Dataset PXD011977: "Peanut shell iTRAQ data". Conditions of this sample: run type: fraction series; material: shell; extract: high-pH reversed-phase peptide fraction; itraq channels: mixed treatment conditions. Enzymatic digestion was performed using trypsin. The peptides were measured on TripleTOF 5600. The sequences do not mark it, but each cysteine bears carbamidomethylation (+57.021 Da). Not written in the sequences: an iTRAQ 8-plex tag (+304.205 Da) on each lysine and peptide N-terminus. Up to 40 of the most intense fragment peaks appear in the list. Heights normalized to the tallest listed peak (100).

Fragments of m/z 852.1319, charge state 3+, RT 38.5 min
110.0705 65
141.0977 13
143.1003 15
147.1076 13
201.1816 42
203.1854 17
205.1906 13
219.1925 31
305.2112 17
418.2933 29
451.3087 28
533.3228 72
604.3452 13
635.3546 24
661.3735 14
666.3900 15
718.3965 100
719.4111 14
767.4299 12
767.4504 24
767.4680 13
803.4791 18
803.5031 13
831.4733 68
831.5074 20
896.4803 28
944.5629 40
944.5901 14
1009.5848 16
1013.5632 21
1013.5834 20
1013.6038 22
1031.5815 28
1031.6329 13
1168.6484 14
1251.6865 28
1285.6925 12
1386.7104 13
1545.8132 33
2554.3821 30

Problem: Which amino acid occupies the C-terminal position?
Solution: K (lysine).

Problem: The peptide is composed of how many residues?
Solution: The peptide is 18 residues long.

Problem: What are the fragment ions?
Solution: y1 +K at 451.3087 | y4 +TNT at 767.4504 | y5 +E at 896.4803 | y6 +L at 1009.5848 | y8 +FE at 1285.6925 | y9 +T at 1386.7104 | b1 +L at 418.2933 | b2 +D at 533.3228 | b3 +A at 604.3452 | b4 +G at 661.3735 | b5 +G at 718.3965 | b6 +I at 831.4733 | b7 +L at 944.5629 | b8 +S at 1031.5815 | b9 +H at 1168.6484 | b10++ +T at 635.3546 | b12 +FE at 1545.8132 | b8-H2O at 1013.5834 | b10-H2O at 1251.6865 | prec at 2554.3821 | immonium H at 110.0705 | cleaved tag at 305.2112

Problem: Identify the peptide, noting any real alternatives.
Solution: LDAGGILSHTFELETNTK
Estimated confidence: near certain

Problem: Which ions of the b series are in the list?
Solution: b1, b2, b3, b4, b5, b6, b7, b8, b9, b10 and b12.

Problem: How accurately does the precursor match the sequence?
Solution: The calculated m/z equals 852.1373; accordingly, the error equals -6.3 ppm.